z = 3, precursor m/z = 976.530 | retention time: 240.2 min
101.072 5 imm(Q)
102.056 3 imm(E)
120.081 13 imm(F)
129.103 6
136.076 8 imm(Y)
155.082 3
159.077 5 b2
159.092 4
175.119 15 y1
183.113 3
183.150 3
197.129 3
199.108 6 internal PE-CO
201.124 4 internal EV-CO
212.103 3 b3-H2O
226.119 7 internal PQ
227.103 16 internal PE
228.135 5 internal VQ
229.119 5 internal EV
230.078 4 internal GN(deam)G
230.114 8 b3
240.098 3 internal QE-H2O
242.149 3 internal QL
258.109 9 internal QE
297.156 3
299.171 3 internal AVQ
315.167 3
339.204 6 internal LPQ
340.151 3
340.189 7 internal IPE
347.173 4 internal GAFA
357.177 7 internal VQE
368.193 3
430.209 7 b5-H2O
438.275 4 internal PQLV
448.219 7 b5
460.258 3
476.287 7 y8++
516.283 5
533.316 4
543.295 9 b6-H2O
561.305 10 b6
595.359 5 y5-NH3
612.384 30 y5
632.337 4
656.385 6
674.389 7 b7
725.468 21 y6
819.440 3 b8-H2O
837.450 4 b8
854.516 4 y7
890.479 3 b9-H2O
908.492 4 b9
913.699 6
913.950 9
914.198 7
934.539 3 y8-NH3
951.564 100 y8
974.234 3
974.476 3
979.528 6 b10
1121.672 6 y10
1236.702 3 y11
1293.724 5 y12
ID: TGAFALLYAAVQEVEAGN(deam)GIPELPQLVR (fair); alternatively TGAFALLYAAVQEVEAGNGIPELPQLVR as its M+1 isotope (speculative)
Protein's organism: Homo sapiens
Precursor neutral mass: 2926.568 Da

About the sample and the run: The sample was prepared from Homo sapiens. Recorded for this sample: strain: ZR-75-1; material: cultured breast cancer cells; health: breast carcinoma cell line; method: label-free LC-MS/MS, Q Exactive. The proteins were cleaved with trypsin. Ions fragmented via HCD.